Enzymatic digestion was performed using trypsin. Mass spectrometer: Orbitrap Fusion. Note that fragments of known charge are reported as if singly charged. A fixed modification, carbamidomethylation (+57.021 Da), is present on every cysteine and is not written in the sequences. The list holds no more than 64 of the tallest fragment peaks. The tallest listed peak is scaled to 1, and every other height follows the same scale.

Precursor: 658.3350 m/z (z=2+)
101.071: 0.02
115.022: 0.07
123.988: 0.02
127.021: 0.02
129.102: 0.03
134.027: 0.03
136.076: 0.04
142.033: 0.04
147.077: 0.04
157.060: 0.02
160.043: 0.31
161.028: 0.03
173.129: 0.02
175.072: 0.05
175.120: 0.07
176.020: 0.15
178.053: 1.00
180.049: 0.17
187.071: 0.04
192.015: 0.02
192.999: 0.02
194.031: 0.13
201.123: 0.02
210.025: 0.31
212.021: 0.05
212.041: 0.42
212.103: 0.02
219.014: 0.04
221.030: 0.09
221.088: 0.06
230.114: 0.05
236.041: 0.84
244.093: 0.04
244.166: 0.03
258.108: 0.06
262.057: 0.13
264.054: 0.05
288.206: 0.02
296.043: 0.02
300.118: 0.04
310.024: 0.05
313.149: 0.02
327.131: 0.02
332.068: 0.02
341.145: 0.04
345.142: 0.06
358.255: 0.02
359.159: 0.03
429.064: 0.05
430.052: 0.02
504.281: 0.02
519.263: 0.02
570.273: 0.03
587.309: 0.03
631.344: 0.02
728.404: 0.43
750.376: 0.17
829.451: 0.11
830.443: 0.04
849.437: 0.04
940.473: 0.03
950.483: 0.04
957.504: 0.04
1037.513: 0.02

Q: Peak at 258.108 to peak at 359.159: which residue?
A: For a gap of 101.051, the match is threonine (T), with residue mass 101.048.

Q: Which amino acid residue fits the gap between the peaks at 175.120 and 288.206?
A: The observed gap, 113.086, agrees with the residue mass of leucine or isoleucine (L/I), 113.084.

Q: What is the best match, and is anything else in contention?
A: ADATQTPGGTGALR
ID confidence: 0.99

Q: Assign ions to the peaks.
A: 728.404 (y8); 829.451 (y9); 175.120 (y1); 258.108 (b3); 230.114 (a3); 957.504 (y10); 187.071 (b2); 341.145 (b4-H2O); 359.159 (b4); 940.473 (y10-NH3); 288.206 (y2); 631.344 (y7); 101.071 (Q immonium)

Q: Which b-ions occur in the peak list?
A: b2, b3 and b4.

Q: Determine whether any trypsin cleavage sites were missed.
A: No site was missed.